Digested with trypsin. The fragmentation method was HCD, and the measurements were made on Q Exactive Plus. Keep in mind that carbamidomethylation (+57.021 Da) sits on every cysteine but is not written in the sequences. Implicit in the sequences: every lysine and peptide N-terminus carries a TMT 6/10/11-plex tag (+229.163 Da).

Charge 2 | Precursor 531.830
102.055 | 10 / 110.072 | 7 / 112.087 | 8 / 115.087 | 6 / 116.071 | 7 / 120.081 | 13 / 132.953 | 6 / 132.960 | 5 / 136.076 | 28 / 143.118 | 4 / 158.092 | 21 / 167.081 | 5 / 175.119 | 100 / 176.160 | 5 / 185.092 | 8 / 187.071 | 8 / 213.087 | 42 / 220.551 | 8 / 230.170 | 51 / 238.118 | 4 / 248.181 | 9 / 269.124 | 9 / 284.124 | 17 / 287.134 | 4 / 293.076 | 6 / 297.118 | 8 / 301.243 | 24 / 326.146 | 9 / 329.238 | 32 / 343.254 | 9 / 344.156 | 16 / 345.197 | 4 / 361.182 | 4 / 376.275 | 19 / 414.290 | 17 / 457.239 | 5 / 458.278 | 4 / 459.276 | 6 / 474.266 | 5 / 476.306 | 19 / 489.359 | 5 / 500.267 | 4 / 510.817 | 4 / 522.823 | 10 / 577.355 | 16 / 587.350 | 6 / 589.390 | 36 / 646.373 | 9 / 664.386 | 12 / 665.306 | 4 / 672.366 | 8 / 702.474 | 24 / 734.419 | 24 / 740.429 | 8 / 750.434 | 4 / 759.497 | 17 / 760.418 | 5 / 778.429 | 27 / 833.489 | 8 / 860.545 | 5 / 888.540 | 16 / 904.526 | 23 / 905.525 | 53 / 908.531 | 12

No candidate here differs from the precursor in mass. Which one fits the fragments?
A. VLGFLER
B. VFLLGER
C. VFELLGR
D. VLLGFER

B, sequence VFLLGER. Matched b and y fragment ions: 5 for A, 11 for B, 6 for C and 5 for D.

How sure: confident, 99%
Fragment assignments: 175.12 -> y1 +R, 361.18 -> y3 +GE, 474.27 -> y4 +L, 587.35 -> y5 +L, 734.42 -> y6 +F, 329.24 -> b1 +V, 476.31 -> b2 +F, 589.39 -> b3 +L, 702.47 -> b4 +L, 759.50 -> b5 +G, 888.54 -> b6 +E, 158.09 -> y1-17, 287.13 -> y2-17, 344.16 -> y3-17, 457.24 -> y4-17, 301.24 -> a1, 860.55 -> a6, 522.82 -> parent-18^2, 187.07 -> internal GE, 102.06 -> immonium E, 112.09 -> immonium R-17, 120.08 -> immonium F, 230.17 -> intact tag